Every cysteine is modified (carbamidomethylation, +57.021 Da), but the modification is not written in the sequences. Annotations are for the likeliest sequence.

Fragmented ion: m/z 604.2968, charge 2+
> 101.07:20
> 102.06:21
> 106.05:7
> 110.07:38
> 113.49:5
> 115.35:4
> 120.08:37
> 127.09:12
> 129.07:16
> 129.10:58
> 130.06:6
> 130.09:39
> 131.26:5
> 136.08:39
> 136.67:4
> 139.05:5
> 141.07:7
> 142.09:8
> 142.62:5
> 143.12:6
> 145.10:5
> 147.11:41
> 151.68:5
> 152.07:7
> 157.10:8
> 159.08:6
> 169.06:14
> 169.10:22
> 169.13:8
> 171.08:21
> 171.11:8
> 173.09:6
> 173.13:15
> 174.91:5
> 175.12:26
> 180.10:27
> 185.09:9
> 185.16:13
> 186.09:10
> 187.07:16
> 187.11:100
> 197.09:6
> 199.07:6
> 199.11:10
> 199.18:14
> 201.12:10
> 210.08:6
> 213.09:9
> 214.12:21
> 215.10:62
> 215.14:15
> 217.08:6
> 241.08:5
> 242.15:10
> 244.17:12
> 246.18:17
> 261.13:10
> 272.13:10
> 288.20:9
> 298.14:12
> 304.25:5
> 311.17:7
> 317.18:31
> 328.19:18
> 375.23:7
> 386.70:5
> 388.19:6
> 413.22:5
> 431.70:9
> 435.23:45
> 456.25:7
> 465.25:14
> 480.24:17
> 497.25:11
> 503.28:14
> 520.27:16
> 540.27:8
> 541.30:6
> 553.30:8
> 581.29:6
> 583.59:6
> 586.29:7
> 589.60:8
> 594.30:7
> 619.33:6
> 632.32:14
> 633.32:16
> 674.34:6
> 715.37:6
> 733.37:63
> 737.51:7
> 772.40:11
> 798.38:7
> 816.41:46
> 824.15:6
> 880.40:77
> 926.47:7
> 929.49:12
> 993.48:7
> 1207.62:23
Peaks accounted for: imm. E = 102.06 | y1-H2O = 129.10 | y1-NH3 = 130.09 | y1 = 147.11 | a2 = 187.11 | b2-H2O = 197.09 | b2 = 215.10 | y2 = 246.18 | b3 = 328.19 | y8-H2O 2+ = 431.70 | y9-CH4SO 2+ = 465.25 | y9 2+ = 497.25 | y5 = 503.28 | y6 = 632.32 | y7-H2O = 715.37 | y7 = 733.37 | y8-CH4SO = 816.41 | y8 = 880.40 | y9-CH4SO = 929.49 | y9 = 993.48
Candidates: {"DVIM[+15.9949]TEAGEVK": "secure"}
Modified residues: oxidation on M4
Chemical formula: C50H86N12O20S
Error: -1.0 ppm
Intensity explained: 41%
Bonds covered: 7 of 10
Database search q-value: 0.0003
Protein's organism: Danio rerio

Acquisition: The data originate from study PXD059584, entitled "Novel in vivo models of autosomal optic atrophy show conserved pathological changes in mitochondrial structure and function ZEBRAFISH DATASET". The biological material was derived from Danio rerio. Recorded for this sample: material: larval heads. Digest: trypsin. Data were collected on Q Exactive. Fragment peaks have been charge-reduced to 1+ wherever their charge could be determined.